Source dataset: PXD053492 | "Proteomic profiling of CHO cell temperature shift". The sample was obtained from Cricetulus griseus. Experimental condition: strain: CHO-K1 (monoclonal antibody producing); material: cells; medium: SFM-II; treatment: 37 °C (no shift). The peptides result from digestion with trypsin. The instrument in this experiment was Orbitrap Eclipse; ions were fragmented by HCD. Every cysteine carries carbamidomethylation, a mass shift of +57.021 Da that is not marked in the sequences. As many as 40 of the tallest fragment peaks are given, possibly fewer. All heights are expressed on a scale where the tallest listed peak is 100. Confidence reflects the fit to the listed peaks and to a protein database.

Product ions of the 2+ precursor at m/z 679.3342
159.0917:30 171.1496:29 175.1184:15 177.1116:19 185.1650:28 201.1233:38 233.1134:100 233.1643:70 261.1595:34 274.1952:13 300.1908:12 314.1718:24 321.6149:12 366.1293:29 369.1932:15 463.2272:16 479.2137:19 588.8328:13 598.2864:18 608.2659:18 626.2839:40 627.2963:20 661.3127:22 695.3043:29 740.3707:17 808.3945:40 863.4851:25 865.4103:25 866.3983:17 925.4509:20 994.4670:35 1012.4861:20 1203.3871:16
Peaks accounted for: 233.1134 = y(2) | 261.1595 = b(2) | 463.2272 = b(4) | 626.2839 = b(5) | 925.4509 = b(7) | 1012.4861 = b(8) | 608.2659 = b(5)-18 | 994.4670 = b(8)-18 | 233.1643 = a(2) | 598.2864 = a(5) | 201.1233 = IS internal | 300.1908 = SLV internal | 366.1293 = SDY internal | 479.2137 = ISDY internal | 159.0917 = imm. W
Best hit: FISDYLWSLVD
ID confidence: 99%
Mass error: -4.7 ppm
Explained intensity: 57%
Backbone bonds with an ion: 6 of 10
Measured neutral mass: 1356.654 Da